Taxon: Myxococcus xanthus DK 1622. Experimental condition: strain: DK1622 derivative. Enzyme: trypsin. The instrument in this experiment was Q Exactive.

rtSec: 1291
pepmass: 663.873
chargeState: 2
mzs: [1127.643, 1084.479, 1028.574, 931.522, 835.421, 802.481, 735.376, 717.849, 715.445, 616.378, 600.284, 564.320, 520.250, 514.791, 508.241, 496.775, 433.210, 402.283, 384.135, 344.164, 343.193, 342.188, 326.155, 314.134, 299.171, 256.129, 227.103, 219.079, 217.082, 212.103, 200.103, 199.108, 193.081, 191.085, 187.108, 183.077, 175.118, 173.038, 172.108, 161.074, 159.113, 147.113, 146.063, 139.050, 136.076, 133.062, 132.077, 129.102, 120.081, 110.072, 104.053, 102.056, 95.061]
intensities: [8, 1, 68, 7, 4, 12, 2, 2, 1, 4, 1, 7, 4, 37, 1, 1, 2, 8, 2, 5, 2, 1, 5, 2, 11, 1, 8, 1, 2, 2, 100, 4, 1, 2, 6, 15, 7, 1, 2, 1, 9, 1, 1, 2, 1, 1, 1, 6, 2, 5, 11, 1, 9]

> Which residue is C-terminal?
Arginine, written R.

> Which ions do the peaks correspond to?
175.12 is y1, 402.28 is y3, 616.38 is y5, 715.45 is y6, 802.48 is y7, 931.52 is y8, 1028.57 is y9, 514.79 is y9++, 1127.64 is y10, 564.32 is y10++, 200.10 is b2, 299.17 is b3, 183.08 is b2-NH3, 508.24 is b5-NH3, 172.11 is a2, 159.11 is int SV-CO, 187.11 is int SV, 199.11 is int PE-CO, 217.08 is int ES, 227.10 is int PE, 314.13 is int PES, 102.06 is imm(E)

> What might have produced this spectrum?
  AQVPESVVDKVR [99%]

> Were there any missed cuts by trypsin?
The enzyme failed to cut after K10, giving a count of 1.

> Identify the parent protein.
Efflux transporter, RND family, MFP subunit (MXAN_2968, Q1D846), residues 223 to 234.

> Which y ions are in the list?
y1, y3, y5, y6, y7, y8, y9 and y10.

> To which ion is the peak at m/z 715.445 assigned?
You are looking at y6 at m/z 715.445, which corresponds to the last 6 residues (VVDKVR), charge 1+.